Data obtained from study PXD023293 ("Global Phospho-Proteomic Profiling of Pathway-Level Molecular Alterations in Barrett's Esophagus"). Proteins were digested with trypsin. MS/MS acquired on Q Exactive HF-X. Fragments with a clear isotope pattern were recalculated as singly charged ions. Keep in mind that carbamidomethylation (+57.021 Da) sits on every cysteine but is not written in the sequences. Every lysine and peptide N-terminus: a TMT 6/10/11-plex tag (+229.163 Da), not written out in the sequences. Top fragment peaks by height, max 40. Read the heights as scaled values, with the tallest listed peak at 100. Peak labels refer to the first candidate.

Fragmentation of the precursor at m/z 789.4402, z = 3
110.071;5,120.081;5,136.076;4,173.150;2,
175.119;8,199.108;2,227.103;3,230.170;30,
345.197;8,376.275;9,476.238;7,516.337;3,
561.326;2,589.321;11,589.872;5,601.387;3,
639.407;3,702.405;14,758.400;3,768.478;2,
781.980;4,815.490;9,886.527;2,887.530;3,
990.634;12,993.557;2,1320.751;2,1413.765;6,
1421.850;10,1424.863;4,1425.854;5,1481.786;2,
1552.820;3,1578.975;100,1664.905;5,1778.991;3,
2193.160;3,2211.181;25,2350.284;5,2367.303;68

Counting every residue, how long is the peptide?
Its length is 14 residues.

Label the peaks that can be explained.
* 376.275 = y1
* 990.634 = y4
* 1320.751 = y7
* 1664.905 = y10
* 345.197 = b1
* 476.238 = b2
* 589.321 = b3
* 702.405 = b4
* 815.490 = b5
* 886.527 = b6
* 561.326 = a3
* 230.170 = intact tag

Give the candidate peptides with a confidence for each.
DMLLLACSQDEQKK - almost certain, 99%

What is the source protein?
Rho-associated protein kinase 1 (ROCK1, Q13464), residues 1294 to 1307.

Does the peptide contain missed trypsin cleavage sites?
missed=1; after K13.

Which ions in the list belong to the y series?
y1, y4, y7 and y10.

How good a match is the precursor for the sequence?
Error +1.4 ppm vs. calculated m/z 789.4391.